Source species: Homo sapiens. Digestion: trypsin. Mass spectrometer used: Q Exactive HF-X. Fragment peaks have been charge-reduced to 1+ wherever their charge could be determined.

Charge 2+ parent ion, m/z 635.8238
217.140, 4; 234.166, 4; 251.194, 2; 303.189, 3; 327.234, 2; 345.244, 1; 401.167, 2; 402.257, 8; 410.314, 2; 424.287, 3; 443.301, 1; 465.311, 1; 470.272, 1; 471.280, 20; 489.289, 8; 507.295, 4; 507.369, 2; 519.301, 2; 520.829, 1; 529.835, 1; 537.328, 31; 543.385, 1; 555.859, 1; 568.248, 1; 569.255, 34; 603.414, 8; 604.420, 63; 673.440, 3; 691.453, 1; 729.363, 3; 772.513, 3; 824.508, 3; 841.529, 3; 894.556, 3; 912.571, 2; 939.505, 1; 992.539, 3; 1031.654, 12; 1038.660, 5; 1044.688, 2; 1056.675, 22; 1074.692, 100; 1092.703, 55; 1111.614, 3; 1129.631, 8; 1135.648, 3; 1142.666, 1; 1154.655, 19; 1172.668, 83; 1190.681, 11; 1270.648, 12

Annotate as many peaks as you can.
b2-NH3 = 217.140 | b2 = 234.166 | b3-H3PO4 = 303.189 | PPK[Label:2H(4)] internal = 327.234 | b3 = 401.167 | b4-H3PO4 = 402.257 | y3 = 410.314 | PPPK[Label:2H(4)] internal = 424.287 | y4 = 507.369 | b5-H3PO4 = 569.255 | y5 = 604.420 | y6-H3PO4 = 673.440 | y7-H3PO4 = 772.513 | y8-H3PO4 = 939.505 | b9-H3PO4 = 992.539 | p = 1270.648

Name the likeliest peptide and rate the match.
AR[Label:13C(6)]S[Phospho]VS[Phospho]PPPK[Label:2H(4)]R[Label:13C(6)] [firm]